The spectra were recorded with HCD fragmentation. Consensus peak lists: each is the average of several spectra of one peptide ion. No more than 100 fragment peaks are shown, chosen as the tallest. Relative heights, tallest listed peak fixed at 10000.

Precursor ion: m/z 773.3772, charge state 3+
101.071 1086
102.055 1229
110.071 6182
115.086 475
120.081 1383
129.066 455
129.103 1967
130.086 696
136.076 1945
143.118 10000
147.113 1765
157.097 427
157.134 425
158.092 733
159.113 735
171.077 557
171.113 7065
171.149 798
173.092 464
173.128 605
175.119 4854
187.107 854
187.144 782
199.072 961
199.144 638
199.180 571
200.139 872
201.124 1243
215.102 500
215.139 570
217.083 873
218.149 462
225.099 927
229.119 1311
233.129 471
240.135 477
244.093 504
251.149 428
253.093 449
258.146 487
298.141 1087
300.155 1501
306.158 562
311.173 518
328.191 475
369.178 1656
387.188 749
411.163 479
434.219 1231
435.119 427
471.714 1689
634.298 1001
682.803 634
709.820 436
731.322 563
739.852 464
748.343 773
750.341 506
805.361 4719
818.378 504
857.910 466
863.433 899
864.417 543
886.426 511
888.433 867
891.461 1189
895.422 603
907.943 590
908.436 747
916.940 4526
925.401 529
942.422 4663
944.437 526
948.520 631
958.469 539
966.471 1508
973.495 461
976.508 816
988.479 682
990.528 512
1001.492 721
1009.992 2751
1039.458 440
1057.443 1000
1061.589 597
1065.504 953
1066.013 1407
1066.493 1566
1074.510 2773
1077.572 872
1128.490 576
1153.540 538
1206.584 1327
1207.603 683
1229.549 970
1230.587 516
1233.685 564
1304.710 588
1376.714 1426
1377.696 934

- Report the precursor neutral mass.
  Result 2317.110 Da; calc: (m/z − 1.00728) × 3.

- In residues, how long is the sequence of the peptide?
  Peptide length = 22 residues.

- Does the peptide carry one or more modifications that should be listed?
  Yes, it is modified: a sodium ion in place of a proton on D14.

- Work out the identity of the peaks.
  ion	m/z
y1	175.12
y2	306.16
y3	434.22
y5	634.30
y6	748.34
y7	805.36
y8	942.42
y8++	471.71
y12++	682.80
y16++	888.43
y17++	916.94
y18++	966.47
y19++	1009.99
y20++	1074.51
b2	171.11
b3	300.16
b4	387.19
b14	1376.71
y1-NH3	158.09
y6-NH3	731.32
y8-NH3	925.40
y20-H2O++	1065.50
b4-H2O	369.18
a2	143.12
internal VG-CO	129.10
internal VG	157.10
internal SV-CO	159.11
internal TA	173.09
internal SV	187.11
internal IT-CO	187.14
internal ES-H2O	199.07
internal VE-CO	201.12
internal IT	215.14
internal ES	217.08
internal VE	229.12
imm Q	101.07
imm E	102.06
imm H	110.07
y20-H2O++ 13C	1066.01
b14 13C	1377.70

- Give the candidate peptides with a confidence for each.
  * AVESVGGQLLITADHGNAEQMR with a sodium ion in place of a proton (+21.982 Da); the site is not settled, firm

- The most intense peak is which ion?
  The ion a2 gives the peak at m/z 143.118; it corresponds to the first 2 residues (AV), charge 1+, minus CO.

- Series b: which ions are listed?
  b2, b3, b4 and b14.